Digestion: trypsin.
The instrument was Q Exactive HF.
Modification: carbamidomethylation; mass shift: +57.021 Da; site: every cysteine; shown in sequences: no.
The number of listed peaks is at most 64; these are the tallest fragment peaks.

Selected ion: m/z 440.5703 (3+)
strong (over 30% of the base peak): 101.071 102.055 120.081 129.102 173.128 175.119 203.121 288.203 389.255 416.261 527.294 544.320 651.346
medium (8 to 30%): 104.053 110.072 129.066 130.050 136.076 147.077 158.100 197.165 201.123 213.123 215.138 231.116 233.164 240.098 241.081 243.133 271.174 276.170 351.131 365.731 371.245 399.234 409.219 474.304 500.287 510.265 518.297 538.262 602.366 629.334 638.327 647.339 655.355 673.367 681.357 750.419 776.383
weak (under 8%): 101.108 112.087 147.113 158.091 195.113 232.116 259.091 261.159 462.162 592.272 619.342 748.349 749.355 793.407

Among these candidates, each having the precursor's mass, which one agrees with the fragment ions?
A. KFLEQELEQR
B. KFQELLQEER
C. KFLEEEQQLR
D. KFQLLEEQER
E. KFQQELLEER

It is C, KFLEEEQQLR. In terms of matched b and y ions, the counts are 4 for A, 2 for B, 10 for C, 2 for D and 2 for E.

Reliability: almost certain, 99%
Matched peaks: Imm-E (102.055), y1 (175.119), Imm-F (120.081), y3 (416.261), y2 (288.203), y4 (544.320), Imm-Q (101.071), y4-NH3 (527.294), b3 (389.255), b4 (518.297), b5 (647.339), y3-NH3 (399.234), b4-H2O (500.287), b3-H2O (371.245), y5 (673.367), b2 (276.170), b5-H2O (629.334), b6 (776.383), y5-H2O (655.355), y2-NH3 (271.174), a1 (101.108), y1-NH3 (158.091), Imm-R-NH3 (112.087), a5 (619.342)